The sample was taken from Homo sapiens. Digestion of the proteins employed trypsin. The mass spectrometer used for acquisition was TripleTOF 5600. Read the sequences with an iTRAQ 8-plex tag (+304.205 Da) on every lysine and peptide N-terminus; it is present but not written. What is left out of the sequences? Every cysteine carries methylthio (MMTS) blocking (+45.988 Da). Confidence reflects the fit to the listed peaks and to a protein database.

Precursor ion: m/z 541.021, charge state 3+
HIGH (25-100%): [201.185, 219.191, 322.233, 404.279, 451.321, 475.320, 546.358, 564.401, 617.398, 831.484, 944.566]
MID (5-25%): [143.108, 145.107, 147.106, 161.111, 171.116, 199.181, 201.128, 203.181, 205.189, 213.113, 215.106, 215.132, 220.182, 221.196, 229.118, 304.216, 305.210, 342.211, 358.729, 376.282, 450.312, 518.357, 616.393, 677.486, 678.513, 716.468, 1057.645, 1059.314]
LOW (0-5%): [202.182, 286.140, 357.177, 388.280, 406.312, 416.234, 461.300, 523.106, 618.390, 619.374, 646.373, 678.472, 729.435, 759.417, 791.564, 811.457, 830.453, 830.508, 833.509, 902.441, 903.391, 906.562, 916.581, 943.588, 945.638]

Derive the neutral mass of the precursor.
The neutral mass is 1620.041 Da, from (m/z − 1.00728) × 3.

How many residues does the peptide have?
Residues: 10.

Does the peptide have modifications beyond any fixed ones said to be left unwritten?
No, none to report.

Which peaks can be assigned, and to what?
y1 +K	451.321
y2 +I	564.401
y3 +I	677.486
b1 +V	404.279
b2 +A	475.320
b3 +A	546.358
b4 +A	617.398
b5 +V	716.468
b6 +D	831.484
b7 +L	944.566
b8 +I	1057.645
a1	376.282
a3	518.357
a7	916.581
internal-DL	229.118
internal-AVD	286.140
internal-AAVD	357.177
tag ion	305.210

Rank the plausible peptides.
VAAAVDLIIK
Posterior probability: 99%

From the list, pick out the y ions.
y1, y2 and y3.